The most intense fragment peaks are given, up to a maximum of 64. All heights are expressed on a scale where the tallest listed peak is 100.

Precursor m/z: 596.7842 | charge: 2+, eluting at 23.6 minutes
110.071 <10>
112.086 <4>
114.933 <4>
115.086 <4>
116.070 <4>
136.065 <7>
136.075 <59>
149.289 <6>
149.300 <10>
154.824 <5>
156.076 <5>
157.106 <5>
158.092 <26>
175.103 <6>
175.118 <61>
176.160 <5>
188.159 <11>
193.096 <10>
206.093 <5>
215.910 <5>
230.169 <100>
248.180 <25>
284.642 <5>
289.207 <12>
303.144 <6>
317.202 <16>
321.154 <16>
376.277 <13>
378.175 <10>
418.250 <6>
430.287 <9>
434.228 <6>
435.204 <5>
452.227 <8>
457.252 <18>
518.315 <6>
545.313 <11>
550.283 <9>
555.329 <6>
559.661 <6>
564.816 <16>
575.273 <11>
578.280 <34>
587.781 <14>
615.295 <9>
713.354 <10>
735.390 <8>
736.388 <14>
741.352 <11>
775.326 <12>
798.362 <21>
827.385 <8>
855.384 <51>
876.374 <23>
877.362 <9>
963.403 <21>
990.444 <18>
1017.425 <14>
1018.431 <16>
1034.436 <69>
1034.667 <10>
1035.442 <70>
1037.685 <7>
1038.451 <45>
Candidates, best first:
#1 (+229.16)-STC(+57.02)YGGYR | firm
Modified residues: a TMT 6/10/11-plex tag on the N-terminus and carbamidomethylation on C3; Precursor mass error: -0.6 ppm; Intensity explained: 50%; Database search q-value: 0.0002; Organism: Mus musculus
Matched peaks: 112.09 (imm(R-NH3)), 136.08 (imm(Y)), 158.09 (y1-NH3), 175.12 (y1), 230.17 (tag ion), 289.21 (a1), 317.20 (b1), 321.15 (y2-NH3), 378.18 (y3-NH3), 418.25 (b2), 435.20 (y4-NH3), 452.23 (y4), 550.28 (a3), 578.28 (b3), 587.78 (precursor-H2O^2+), 615.30 (y5), 741.35 (b4), 775.33 (y6), 798.36 (b5), 827.39 (a6), 855.38 (b6), 876.37 (y7), 1018.43 (b7)

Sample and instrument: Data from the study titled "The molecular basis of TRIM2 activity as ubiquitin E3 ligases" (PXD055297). The study covers Homo sapiens and Mus musculus. Proteolysis: trypsin. Fragment ions were generated by HCD.